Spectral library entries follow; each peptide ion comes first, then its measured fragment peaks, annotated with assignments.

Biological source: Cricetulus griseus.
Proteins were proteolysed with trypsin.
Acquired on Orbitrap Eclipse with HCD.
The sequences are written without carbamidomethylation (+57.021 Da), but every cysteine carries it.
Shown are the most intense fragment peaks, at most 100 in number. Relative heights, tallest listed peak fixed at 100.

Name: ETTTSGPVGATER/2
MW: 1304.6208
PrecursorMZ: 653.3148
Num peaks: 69
140.070 8
157.097 3 int. VG
158.081 3
158.617 2
169.133 4
171.076 5
175.119 9 y1
185.091 22
195.077 7
203.102 17 a2
208.254 2
213.087 14 b2-H2O
225.043 3
231.098 10 b2
268.129 5
272.124 5
278.111 5
296.124 9
304.160 4 y2
314.133 16 b3-H2O
344.333 2
355.069 5
359.028 4
361.024 4
365.197 10 y7²⁺
370.178 2
379.160 9
380.935 2
393.708 4 y8²⁺
397.169 18
405.207 11 y3
413.747 3
415.179 11 b4-H2O
428.219 4 y9-H2O²⁺
431.088 3
466.195 8
476.245 7 y4
484.200 11
487.744 3 y10²⁺
500.497 2
502.214 3 b5-H2O
505.787 17
507.255 4
520.262 13
523.213 3
533.265 41 y5
541.221 5
559.239 3 b6-H2O
570.786 5
586.818 4
587.312 3
595.324 25
595.818 40
604.329 52
617.294 4
626.301 4
626.805 4
632.335 4 y6
635.306 8
644.308 12 p-H2O²⁺
644.804 21 p-NH3²⁺
729.386 63 y7
786.408 100 y8
786.555 2
855.417 4
873.439 87 y9
873.654 3
974.487 40 y10
1075.534 31 y11
Probability correct: 99%